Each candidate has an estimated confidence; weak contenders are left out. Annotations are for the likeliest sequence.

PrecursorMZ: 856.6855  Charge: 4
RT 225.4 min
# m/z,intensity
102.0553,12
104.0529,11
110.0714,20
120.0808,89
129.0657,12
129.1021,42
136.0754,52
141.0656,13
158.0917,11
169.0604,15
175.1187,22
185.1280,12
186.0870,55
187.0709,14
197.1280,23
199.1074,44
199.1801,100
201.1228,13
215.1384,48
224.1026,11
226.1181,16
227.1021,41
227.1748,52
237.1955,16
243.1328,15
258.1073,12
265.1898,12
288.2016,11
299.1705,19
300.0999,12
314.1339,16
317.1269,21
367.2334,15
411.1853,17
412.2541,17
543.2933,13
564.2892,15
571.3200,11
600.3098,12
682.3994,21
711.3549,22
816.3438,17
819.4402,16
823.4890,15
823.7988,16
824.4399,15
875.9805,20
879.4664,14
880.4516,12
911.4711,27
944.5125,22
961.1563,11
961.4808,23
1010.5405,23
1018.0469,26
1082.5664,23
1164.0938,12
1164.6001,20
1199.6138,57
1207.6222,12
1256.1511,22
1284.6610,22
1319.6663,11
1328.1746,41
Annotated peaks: a2 = 199.1801, imm(F) = 120.0808, int AN = 186.0870, imm(Y) = 136.0754, b2 = 227.1748, int LT = 215.1384, int PE-28 = 199.1074, y23^2 = 1328.1746, int PE = 227.1021, y8 = 911.4711, y17^2 = 1018.0469, y18^2 = 1082.5664, int LT-18 = 197.1280, y9 = 1010.5405, y6 = 711.3549, y21^2 = 1256.1511, y16^2 = 944.5125, y1 = 175.1187, y22^2 = 1284.6610, int ANM = 317.1269, imm(H) = 110.0714, y15^2 = 875.9805, y19^2 13C = 1164.6001, int IAN = 299.1705, b4 = 412.2541, y14^2 = 819.4402, int PES = 314.1339, int EI = 243.1328, y5 = 564.2892, y7 = 824.4399, int SL = 201.1228, b5 = 543.2933, y19^2 = 1164.0938, int QE = 258.1073, int IA = 185.1280, imm(E) = 102.0553, y20^2 = 1207.6222, imm(M) = 104.0529, y23-17^2 = 1319.6663, y1-17 = 158.0917, y25^3 = 961.1563
Sequence: LIANMPESGPSYEFHLTRQEIVSLFNAFGR (prob. 99%)
Modified residues: none
Chemical formula: C155H235N41O45S
Theoretical neutral mass: 3422.7081 Da
Mass error: +1.4 ppm
Matched intensity: 73%
Backbone bonds with an ion: 19 of 29
Neutral mass: 3422.713 Da
Order taken from the database: A3-N4, P6-E7, T17-I21, N26-G29

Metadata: The sample was obtained from Homo sapiens. Cells stimulated with interleukin 1-beta, fractionated into cytoplasmic protein fraction, digested for bottom-up proteomics; data-dependent acquisition on a Q Exactive orbitrap, MaxQuant label-free quantification. Recorded for this sample: material: primary fibroblasts; treatment: interleukin 1-beta; extract: cytoplasmic fraction; method: Q Exactive, data-dependent, label-free. Peptides were generated by digestion with trypsin. The technique used to fragment the peptides was HCD.